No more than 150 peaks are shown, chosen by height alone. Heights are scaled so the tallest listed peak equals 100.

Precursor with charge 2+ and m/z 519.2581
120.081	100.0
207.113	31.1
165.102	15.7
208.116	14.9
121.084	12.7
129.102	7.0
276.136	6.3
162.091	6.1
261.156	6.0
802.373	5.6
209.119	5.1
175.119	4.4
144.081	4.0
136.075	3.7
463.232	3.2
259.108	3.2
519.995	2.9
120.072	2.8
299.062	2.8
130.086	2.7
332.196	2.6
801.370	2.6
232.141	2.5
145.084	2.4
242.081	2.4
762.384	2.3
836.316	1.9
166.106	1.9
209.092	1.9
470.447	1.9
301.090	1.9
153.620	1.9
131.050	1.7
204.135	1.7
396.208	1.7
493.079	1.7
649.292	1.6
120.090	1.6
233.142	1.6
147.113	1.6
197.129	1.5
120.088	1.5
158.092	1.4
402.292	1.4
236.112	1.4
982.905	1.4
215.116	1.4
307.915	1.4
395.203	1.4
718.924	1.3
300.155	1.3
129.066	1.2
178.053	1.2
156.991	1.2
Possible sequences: {"FQLGEMAGGK": "very high, 99%"}
Formula: C45H72N12O14S; Monoisotopic mass: 1036.5012 Da; Precursor mass error: +0.5 ppm; Bonds covered: 7 of 9; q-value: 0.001; Precursor neutral mass: 1036.502 Da; Residues the ladder does not order: F1-Q2, G4-E5
Peak annotations: imm. F 120.081, imm. F 13C 121.084, AG internal 129.066, y1-H2O 129.102, y1-NH3 130.086, y1 147.113, y2 204.135, b2-NH3 259.108, y3 261.156, b2 276.136, LGE internal 300.155, y4 332.196, y5 463.232, y7 649.292, y8 762.384

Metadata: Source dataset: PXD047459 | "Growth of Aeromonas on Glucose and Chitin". Species listed for the study: Aeromonas bestiarum and Aeromonas rivuli. Conditions of this sample: strain: DSM 13956; material: culture supernatant (secretome); medium: M9 minimal medium with amorphous chitin 0.5 g/L. Peptides were produced with trypsin as the protease. Fragmentation by HCD; spectra measured on Q Exactive HF.